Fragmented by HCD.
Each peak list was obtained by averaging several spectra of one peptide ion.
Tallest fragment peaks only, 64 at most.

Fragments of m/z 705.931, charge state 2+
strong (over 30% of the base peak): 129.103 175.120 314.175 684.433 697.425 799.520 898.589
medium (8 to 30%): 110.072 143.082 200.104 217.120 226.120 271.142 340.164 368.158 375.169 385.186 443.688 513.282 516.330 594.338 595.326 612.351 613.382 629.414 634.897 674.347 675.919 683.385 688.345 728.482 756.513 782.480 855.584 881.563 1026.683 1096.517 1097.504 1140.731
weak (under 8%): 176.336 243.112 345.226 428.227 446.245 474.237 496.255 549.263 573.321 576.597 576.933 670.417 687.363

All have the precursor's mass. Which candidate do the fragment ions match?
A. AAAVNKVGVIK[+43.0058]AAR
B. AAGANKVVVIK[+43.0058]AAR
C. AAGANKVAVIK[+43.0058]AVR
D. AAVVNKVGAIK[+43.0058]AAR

Choice C (AAGANKVAVIK[+43.0058]AVR). Match counts for b and y ions: 4 for A, 13 for B, 18 for C and 4 for D.

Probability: 0.99
Matched peaks:
143.082	b2
175.120	y1
200.104	b3
243.112	int GAN
271.142	b4
345.226	y3
368.158	b5-NH3
385.186	b5
496.255	b6-NH3
513.282	b6
516.330	y4
594.338	b7-H2O
595.326	b7-NH3
612.351	b7
629.414	y5
634.897	y12²⁺
670.417	y13²⁺
683.385	b8
697.425	prec-NH3²⁺
728.482	y6
799.520	y7
881.563	y8-NH3
898.589	y8
1026.683	y9
1140.731	y10